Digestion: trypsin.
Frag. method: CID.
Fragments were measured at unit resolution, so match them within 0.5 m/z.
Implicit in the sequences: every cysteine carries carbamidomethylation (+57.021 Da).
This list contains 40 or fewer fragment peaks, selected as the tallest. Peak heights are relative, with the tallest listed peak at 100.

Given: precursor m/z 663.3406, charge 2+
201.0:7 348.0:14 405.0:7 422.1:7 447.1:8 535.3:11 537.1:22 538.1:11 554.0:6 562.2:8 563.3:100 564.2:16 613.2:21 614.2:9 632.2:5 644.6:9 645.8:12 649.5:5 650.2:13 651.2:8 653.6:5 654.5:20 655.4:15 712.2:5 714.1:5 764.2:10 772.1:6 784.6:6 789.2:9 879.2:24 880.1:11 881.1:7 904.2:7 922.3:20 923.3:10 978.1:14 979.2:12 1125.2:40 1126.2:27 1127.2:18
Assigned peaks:
| m/z | ion |
|---|---|
| 422.1 | y3 |
| 537.1 | y4 |
| 650.2 | y5 |
| 764.2 | y6 |
| 879.2 | y7 |
| 978.1 | y8 |
| 1125.2 | y9 |
| 563.3 | y9^2+ |
| 201.0 | b2 |
| 348.0 | b3 |
| 447.1 | b4 |
| 562.2 | b5 |
| 789.2 | b7 |
| 904.2 | b8 |
| 405.0 | y3-NH3 |
| 632.2 | y5-H2O |
| 554.0 | y9-H2O^2+ |
| 772.1 | b7-NH3 |
| 654.5 | p-H2O^2+ |
| 880.1 | y7 M+1 |
| 1126.2 | y9 M+1 |
Peptide call: TVFVDNIDFQK (prob. 0.99)
Mass error: +0.2 ppm | Share of listed intensity explained: 64% | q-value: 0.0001 | Precursor neutral mass: 1324.667 Da | Order not shown by the fragments: T1-V2, F9-K11